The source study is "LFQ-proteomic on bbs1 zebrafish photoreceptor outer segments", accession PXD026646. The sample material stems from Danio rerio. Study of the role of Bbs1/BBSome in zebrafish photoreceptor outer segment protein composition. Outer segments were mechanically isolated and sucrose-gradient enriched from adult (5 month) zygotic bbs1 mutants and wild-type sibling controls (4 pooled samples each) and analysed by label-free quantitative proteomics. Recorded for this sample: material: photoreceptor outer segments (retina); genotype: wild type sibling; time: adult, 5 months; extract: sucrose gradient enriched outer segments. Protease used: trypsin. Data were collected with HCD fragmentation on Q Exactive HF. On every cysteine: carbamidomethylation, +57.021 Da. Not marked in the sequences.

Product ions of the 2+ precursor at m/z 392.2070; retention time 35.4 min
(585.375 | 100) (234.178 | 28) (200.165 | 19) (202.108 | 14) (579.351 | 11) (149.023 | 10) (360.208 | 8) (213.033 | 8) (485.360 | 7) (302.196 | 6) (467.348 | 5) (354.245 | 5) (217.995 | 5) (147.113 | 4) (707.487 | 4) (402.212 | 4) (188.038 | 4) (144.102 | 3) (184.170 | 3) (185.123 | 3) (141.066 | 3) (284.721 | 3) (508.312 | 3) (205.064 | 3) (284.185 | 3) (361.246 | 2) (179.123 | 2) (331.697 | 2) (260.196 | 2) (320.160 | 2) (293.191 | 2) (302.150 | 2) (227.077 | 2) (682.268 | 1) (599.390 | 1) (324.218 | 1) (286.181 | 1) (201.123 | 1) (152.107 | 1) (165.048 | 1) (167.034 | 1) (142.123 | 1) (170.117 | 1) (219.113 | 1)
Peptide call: GM[+15.9949]AFTLK (0.90)
Calculated mass: 782.3997 Da
Share of listed intensity explained: 12%
Backbone bonds with an ion: 5 of 6
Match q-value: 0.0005
Protein match: NAD-dependent malic enzyme, mitochondrial isoform X1 (me2, A0AC58JIG3)
Protein's organism: Danio rerio
Precursor neutral mass: 782.399 Da
Order not fixed by the main ion series: G1-M2
Assignments:
ion	m/z
y1	147.113
y2	260.196
y3	361.246
y4	508.312
y5	579.351
b2	205.064
b2-CH4SO	141.066
precursor-CH4SO++	360.208